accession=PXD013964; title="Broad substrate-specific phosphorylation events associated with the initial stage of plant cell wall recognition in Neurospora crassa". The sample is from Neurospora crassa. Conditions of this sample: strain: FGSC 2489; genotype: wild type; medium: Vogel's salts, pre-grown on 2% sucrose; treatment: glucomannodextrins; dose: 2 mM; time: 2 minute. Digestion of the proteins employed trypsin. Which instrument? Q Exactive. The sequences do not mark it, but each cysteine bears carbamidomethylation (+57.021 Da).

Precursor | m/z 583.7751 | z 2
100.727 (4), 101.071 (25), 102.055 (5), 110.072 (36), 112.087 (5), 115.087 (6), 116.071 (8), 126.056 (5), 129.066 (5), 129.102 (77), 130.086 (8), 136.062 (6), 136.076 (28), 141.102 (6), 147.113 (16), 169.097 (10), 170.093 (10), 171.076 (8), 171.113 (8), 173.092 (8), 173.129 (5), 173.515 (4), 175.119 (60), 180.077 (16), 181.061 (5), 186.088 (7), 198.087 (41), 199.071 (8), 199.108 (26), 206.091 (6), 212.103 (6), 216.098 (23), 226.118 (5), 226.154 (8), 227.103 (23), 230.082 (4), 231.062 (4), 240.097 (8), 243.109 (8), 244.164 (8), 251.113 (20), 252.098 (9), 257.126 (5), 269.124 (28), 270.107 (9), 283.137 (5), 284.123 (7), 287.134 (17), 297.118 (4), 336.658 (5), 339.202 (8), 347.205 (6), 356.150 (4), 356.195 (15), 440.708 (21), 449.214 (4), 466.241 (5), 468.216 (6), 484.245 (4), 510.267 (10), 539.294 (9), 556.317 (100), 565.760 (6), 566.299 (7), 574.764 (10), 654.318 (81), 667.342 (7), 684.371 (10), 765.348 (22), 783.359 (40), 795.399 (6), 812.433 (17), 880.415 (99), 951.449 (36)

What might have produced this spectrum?
QSAPEGSYTAR
Match confidence: very high, 99%

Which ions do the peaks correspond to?
a1 = 101.071; imm E = 102.055; imm R-NH3 = 112.087; imm Y = 136.076; int. AP-CO = 141.102; int. AP = 169.097; int. TA = 173.092; y1 = 175.119; b2-H2O = 198.087; b2-NH3 = 199.071; int. PE-CO = 199.108; b2 = 216.098; int. PE = 227.103; b3-H2O = 269.124; b3-NH3 = 270.107; int. PEG = 284.123; b3 = 287.134; y3 = 347.205; y8^2 = 440.708; y4 = 510.267; precursor-H2O^2 = 574.764; y6 = 654.318; y7-H2O = 765.348; y7 = 783.359; y8 = 880.415; y9 = 951.449

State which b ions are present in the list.
b2 and b3.